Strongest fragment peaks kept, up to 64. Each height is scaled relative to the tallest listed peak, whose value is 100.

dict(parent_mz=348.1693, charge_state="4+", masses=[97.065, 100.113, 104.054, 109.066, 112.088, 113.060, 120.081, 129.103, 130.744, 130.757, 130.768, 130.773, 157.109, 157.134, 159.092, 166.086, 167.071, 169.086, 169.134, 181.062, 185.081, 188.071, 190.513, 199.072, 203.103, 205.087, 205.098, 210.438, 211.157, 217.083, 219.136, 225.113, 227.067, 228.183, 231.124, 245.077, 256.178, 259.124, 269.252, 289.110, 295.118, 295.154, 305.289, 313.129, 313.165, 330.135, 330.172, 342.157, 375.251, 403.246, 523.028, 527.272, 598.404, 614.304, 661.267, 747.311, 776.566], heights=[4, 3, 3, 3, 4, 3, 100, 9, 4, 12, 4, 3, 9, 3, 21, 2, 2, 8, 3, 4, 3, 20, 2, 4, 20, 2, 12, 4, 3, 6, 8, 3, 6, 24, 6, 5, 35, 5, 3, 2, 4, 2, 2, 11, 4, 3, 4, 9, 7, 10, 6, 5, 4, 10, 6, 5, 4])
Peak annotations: y(1) (205.098), y(2) (342.157), y(4) (527.272), y(5) (614.304), b(2) (256.178), b(3) (403.246), b(2)-17^2 (120.081), a(2) (228.183), a(3) (375.251), internal ES-18 (199.072), internal ES (217.083), internal ED-18 (227.067), internal ED (245.077), imm R-17 (112.088), imm W (159.092)
Peptide: RVFEDESGKHW (confidence 0.99)
PTMs: none
Formula: C62H88N18O19
Calculated monoisotopic mass: 1388.6473 Da
Mass error: +0.6 ppm
Intensity explained: 55%
Backbone bonds with an ion: 6 of 10
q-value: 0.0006
Protein match: D-aminoacyl-tRNA deacylase 1 (DTD1, Q8TEA8)
Residues: 53-63
Precursor neutral mass: 1388.648 Da
Residues whose order the peaks leave open: R1-V2, E4-E6, G8-K9

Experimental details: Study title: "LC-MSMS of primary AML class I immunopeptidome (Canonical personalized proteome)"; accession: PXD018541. Organism of origin: Homo sapiens. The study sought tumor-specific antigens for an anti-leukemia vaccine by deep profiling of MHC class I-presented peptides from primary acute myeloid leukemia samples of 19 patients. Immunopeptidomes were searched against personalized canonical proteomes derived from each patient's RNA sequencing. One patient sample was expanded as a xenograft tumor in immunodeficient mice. Sample details: material: leukemic blasts; clinical group: acute myeloid leukemia; extract: MHC class I peptides. Prep note: protease digestion skipped. Recorded on Q Exactive HF.